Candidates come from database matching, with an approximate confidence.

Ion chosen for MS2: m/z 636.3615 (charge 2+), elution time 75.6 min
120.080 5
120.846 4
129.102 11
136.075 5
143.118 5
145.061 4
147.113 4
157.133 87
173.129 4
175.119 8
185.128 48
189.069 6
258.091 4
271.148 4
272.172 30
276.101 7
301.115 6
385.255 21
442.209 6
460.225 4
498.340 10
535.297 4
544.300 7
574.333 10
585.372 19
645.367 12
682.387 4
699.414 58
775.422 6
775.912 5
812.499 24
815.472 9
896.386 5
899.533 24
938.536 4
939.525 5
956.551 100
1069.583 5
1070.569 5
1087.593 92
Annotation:
175.119: y1
272.172: y2
385.255: y3
498.340: y4
585.372: y5
699.414: y6
812.499: y7
899.533: y8
956.551: y9
1087.593: y10
544.300: y10++
185.128: b2
460.225: b5
682.387: y6-NH3
938.536: y9-H2O
939.525: y9-NH3
1069.583: y10-H2O
1070.569: y10-NH3
535.297: y10-H2O++
442.209: b5-H2O
157.133: a2
145.061: internal-GS
189.069: internal-MG
258.091: internal-MGS-H2O
276.101: internal-MGS
Leading candidate: AIMGSINSILPR (prob. 99%)
Mass error: +1.3 ppm
Share of listed intensity explained: 86%
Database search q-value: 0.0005
Protein's organism: Rattus norvegicus
Peptide ends: one end was not made by the enzyme

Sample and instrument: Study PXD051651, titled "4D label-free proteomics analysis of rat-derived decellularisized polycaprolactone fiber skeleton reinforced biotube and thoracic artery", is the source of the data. In terms of species, the sample is from Rattus norvegicus. Enzyme used for proteolysis: trypsin. The peptide ions were fragmented by HCD; the mass spectrometer was Orbitrap Fusion.